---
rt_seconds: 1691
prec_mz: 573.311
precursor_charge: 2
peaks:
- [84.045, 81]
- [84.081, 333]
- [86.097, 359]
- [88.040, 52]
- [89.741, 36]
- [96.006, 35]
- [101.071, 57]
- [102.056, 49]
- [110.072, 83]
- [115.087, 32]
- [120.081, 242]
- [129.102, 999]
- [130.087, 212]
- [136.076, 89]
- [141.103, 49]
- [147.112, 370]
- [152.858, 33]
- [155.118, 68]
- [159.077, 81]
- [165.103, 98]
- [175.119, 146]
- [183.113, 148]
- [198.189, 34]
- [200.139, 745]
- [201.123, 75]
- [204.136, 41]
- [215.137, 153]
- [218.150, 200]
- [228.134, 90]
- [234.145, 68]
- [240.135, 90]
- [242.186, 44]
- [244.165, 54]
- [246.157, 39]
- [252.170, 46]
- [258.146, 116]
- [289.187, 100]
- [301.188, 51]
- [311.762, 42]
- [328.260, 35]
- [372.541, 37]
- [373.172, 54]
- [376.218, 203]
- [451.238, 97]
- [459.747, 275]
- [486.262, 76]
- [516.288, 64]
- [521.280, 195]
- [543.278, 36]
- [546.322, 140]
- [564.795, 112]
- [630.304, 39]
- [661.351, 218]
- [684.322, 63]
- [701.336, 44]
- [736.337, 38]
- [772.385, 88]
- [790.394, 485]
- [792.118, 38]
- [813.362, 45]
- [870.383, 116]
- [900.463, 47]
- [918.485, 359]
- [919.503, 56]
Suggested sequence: NLKEDGISAAK
ID confidence: 99%
Formula: C48H84N14O18
Theoretical neutral mass: 1144.6088 Da
Intensity explained: 71%
Bond coverage: 9 of 10
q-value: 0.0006
Peak identities:
129.102 y1-H2O
200.139 a2
790.394 y8
147.112 y1
918.485 y9
86.097 Imm-L/I
84.081 Imm-K-NH3
459.747 y9++
661.351 y7
130.087 y1-NH3
376.218 y4
218.150 y2
546.322 y6
258.146 int KE
564.795 precursor-NH3++
289.187 y3
451.238 y9-NH3++
228.134 b2
240.135 int KE-H2O
772.385 y8-H2O
159.077 int SA
84.045 Imm-E-H2O
201.123 y2-NH3
516.288 y10++
373.172 int KED
88.040 Imm-D
102.056 Imm-E
242.186 int LK

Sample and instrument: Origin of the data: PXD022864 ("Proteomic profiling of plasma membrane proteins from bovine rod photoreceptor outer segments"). Organisms in this study: Bos taurus and Mus musculus. Sample conditions: material: retina serial section; section number: 6. The sample was digested using trypsin. Spectra were recorded on Q Exactive HF using HCD fragmentation.